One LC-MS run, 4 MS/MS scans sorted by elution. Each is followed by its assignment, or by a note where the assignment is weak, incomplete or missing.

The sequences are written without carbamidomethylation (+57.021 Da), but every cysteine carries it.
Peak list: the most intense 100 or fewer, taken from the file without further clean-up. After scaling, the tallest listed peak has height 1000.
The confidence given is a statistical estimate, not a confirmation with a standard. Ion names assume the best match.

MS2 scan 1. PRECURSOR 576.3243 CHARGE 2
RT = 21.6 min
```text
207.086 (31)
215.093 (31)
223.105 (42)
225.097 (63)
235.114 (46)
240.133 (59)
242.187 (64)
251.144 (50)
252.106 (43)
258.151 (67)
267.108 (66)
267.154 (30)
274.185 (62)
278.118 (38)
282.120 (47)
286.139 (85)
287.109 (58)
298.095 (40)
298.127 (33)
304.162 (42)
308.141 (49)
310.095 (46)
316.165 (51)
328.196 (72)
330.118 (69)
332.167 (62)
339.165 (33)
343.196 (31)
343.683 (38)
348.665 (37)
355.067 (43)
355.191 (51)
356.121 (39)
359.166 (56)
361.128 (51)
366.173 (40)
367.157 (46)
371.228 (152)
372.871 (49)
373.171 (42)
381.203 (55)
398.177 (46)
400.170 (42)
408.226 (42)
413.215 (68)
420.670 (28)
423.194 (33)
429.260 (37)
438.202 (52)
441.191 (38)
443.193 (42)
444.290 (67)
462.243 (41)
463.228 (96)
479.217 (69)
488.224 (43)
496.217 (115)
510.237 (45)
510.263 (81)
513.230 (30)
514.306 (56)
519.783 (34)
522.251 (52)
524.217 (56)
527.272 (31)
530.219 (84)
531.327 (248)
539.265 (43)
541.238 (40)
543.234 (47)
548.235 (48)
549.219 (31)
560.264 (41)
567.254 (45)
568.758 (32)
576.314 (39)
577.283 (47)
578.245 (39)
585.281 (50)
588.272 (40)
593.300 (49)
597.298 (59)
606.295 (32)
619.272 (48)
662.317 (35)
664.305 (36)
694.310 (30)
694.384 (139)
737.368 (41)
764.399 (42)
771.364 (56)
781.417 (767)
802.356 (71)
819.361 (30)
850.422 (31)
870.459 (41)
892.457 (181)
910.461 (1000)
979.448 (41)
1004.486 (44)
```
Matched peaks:
- y8, 910.461
- y7, 781.417
- y5, 531.327
- y8-H2O, 892.457
- b3, 371.228
- y6, 694.384
- y3-NH3, 328.196
- y4, 444.290
- b2, 242.187
- y2, 274.185
- y5-NH3, 514.306
- y7-NH3, 764.399
- y9^2+, 519.783
Match: LKESYSVAVR (confidence 0.99)

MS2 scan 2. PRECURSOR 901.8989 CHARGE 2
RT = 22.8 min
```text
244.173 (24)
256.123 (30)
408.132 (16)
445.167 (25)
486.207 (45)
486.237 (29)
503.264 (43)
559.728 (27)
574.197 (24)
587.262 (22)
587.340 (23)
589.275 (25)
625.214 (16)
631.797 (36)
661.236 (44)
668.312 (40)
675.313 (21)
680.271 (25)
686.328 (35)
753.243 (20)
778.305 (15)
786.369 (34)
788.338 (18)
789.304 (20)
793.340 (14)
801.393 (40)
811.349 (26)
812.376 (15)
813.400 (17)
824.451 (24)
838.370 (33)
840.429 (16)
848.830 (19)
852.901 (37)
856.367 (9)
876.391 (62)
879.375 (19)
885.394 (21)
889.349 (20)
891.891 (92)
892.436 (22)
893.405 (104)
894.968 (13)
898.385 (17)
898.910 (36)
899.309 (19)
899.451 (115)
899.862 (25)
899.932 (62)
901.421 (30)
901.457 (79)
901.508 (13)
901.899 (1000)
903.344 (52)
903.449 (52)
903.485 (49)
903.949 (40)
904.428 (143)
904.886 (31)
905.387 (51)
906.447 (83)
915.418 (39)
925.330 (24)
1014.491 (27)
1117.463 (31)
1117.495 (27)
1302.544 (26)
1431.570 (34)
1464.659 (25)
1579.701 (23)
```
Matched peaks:
- p^2+, 901.899
- p-NH3^2+, 893.405
- b4, 486.207
- y4, 503.264
- b6-H2O, 668.312
- b6, 686.328
- b13, 1431.570
- y10, 1117.463
- y4-NH3, 486.237
- y13, 1464.659
- b5, 587.262
- y6, 675.313
- y7, 812.376
Match: SHNFTVSSMHGDMPQK (confidence 0.99)

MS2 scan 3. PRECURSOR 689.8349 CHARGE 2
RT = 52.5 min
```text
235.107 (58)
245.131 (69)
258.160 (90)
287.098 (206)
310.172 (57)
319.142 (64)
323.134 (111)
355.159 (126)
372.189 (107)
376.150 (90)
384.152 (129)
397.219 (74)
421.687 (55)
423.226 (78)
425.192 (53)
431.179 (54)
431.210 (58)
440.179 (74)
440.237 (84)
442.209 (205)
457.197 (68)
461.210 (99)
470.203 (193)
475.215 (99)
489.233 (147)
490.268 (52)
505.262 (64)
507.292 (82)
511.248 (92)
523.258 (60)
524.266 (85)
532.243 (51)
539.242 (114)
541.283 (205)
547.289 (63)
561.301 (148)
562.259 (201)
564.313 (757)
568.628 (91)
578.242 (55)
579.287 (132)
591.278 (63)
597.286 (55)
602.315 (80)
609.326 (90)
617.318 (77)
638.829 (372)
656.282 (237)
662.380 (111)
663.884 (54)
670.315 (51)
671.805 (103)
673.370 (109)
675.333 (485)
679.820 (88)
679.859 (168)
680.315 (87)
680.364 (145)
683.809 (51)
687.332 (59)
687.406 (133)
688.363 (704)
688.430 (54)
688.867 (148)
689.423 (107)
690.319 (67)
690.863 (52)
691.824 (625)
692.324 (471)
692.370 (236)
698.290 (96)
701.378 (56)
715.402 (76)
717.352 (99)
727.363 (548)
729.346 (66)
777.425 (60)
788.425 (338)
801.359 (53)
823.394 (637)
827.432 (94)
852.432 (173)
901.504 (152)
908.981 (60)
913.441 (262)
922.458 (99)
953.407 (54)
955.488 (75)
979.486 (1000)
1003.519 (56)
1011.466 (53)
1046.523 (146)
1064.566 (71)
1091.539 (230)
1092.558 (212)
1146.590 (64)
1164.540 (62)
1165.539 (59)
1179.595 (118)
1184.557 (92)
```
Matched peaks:
- y9, 979.486
- y7, 823.394
- y10, 1092.558
- b3, 287.098
- y5, 561.301
- b6-NH3, 539.242
- y8, 922.458
- b5-NH3, 440.179
- b5, 457.197
- y4, 490.268
Match: DGNIGVFDADSLR (confidence 0.99)

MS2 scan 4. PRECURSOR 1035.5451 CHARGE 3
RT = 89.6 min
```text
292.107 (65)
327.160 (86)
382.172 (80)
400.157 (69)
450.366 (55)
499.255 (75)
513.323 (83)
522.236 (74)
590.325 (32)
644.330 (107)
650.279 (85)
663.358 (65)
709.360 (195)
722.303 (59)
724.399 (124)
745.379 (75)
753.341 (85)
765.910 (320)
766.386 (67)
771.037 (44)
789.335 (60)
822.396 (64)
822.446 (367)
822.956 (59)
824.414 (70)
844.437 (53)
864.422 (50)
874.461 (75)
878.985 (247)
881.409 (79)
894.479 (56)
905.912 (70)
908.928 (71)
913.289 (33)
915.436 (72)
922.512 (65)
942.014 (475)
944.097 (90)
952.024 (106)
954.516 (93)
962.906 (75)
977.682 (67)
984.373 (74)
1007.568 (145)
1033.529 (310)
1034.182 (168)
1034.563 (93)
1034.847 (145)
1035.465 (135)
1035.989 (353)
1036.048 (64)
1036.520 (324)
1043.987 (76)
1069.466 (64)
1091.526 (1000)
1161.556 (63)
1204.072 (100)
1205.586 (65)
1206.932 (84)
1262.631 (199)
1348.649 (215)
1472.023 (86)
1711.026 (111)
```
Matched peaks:
- y9, 1091.526
- b17-H2O^2+, 942.014
- b14^2+, 822.446
- b13^2+, 765.910
- b15^2+, 878.985
- y12, 1348.649
- b12^2+, 709.360
- b18^2+, 1007.568
- b16^2+, 922.512
Match: ELVSIFNDKELELLISGLPEIDFDDLK (confidence 0.60)

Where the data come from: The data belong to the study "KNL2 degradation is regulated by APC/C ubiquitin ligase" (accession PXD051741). Sample: Arabidopsis thaliana. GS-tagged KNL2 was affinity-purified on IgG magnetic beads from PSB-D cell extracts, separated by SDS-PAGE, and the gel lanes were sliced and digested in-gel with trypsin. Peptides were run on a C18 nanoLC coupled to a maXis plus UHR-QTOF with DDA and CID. Proteins were subjected to digestion with trypsin. Instrument for these spectra: maXis.